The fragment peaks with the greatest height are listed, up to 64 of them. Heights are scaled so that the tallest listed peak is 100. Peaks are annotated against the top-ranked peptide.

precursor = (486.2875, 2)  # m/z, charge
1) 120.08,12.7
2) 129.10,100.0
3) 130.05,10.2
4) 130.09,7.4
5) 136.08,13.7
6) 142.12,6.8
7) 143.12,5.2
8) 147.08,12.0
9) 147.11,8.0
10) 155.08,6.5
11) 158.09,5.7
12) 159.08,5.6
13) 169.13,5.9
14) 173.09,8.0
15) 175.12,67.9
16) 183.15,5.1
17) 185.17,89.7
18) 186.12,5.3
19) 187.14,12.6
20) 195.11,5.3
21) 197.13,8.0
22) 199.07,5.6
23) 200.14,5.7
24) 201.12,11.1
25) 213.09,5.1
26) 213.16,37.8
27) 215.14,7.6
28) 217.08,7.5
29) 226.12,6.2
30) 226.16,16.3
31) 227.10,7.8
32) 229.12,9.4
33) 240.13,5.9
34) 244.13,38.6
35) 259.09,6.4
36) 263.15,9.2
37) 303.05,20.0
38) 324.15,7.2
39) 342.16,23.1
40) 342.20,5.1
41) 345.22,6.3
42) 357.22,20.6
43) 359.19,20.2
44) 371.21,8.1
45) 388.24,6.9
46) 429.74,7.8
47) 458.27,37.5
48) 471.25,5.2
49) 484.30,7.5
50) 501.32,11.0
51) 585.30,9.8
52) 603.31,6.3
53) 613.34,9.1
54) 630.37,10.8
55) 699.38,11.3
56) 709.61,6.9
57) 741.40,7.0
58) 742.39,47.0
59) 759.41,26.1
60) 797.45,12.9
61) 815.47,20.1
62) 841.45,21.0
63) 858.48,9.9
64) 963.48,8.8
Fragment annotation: 175.12: y1, 388.24: y3, 501.32: y4, 630.37: y5, 759.41: y6, 858.48: y7, 429.74: y7^2+, 213.16: b2, 342.20: b3, 471.25: b4, 797.45: b7, 158.09: y1-17, 371.21: y3-17, 484.30: y4-17, 613.34: y5-17, 741.40: y6-18, 742.39: y6-17, 841.45: y7-17, 185.17: a2, 201.12: internal VE-28, 229.12: internal VE, 259.09: internal EE
ID: IVEELGRR
Match confidence: confident
Matched intensity: 43% | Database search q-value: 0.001 | From protein: Pro-glucagon (GCG, P01275) | Location: 138-145 | Protein's organism: Homo sapiens | Precursor neutral mass: 970.560 Da | Peptide ends: one end was not made by the enzyme

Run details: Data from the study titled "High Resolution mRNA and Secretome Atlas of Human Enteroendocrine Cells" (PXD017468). Species sampled: Homo sapiens. Conditioned medium collected 24 h after 10 µM forskolin stimulation; 10 kDa filtrate peptides desalted by C18 and SCX STAGE tips; nano-LC on Poroshell C18 (95 min gradient), Orbitrap HF-X, data-dependent top-15 HCD. Sample details: material: organoid conditioned medium; treatment: forskolin; dose: 10 µM; time: 24 h secretion after 5 days differentiation; extract: 10 kDa filtrate, endogenous peptides. Proteolytic enzyme: trypsin. The data were collected using HCD fragmentation.